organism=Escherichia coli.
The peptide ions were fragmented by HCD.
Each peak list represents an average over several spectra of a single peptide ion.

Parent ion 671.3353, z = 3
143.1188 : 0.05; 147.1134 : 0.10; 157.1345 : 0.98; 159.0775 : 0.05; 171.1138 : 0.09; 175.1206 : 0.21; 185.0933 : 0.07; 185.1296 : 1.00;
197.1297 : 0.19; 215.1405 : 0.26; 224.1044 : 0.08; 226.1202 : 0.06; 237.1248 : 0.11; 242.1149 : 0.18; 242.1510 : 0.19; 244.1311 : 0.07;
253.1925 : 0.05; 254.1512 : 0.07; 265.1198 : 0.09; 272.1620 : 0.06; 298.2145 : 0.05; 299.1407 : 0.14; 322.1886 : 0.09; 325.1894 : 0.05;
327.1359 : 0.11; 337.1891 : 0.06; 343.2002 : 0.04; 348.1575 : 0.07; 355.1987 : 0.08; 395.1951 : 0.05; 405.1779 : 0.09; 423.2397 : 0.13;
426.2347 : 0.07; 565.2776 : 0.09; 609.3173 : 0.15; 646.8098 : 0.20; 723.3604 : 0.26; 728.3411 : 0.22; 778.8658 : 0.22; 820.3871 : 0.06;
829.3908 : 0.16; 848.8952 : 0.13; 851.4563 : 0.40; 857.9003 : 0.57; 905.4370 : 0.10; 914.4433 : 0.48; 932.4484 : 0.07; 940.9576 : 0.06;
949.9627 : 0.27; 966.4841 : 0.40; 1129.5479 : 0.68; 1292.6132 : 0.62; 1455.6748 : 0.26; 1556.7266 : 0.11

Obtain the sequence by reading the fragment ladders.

Given a precursor m/z of 671.3353 and a charge of 3+, the neutral mass equals 2010.984 Da.

The y series is read from the C-terminus and starts from water plus a proton (19.018):
y1 175.1206: +156.1028 = R
y2 322.1886: +147.0680 = F
y3 423.2397: +101.0511 = T
y4 609.3173: +186.0776 = W
y5 723.3604: +114.0431 = N
y6 851.4563: +128.0959 = K
y7 966.4841: +115.0278 = D
y8 1129.5479: +163.0638 = Y
y9 1292.6132: +163.0653 = Y
y10 1455.6748: +163.0616 = Y
y11 1556.7266: +101.0518 = T
The gap from the last y ion to the whole peptide (MH+) is 455.26, which corresponds to unidentified residues

Reading from the N-terminal end, the b series starts at a proton (1.007):
b2 185.1296: +184.1223 = possibly A + L/I
b3 298.2145: +113.0849 = L/I

From b 298.2145, y 1556.7266 and the neutral mass: 158.06 = possibly A + S, or G + T

Together the steps give <184.1223>L<158.06>TYYYDKNWTFR, with each open stretch written as its mass. Mass does not tell L from I, so L stands for either.

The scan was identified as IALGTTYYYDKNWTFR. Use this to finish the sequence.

Gap 184.1223 -> IA (184.121)
Gap 158.06 -> GT (158.069)
Total: 2010.984 Da calculated, 2010.984 Da from the precursor.

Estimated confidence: 99%
Explained peaks:
143.1188 int(LG-28)
157.1345 a2
159.0775 int(GT)
171.1138 int(LG)
175.1206 y1
185.1296 b2
237.1248 int(TY-28)
242.1510 int(ALG)
244.1311 int(DK)
254.1512 int(LGT-18)
265.1198 int(TY)
272.1620 int(LGT)
298.2145 b3
299.1407 int(YY-28)
322.1886 y2
327.1359 int(YY)
343.2002 int(ALGT)
423.2397 y3
426.2347 y6^2
565.2776 y8^2
609.3173 y4
646.8098 y9^2
723.3604 y5
728.3411 y10^2
778.8658 y11^2
820.3871 y12-18^2
829.3908 y12^2
848.8952 y13-18^2
851.4563 y6
857.9003 y13^2
905.4370 y14-18^2
914.4433 y14^2
940.9576 y15-18^2
949.9627 y15^2
966.4841 y7
1129.5479 y8
1292.6132 y9
1455.6748 y10
1556.7266 y11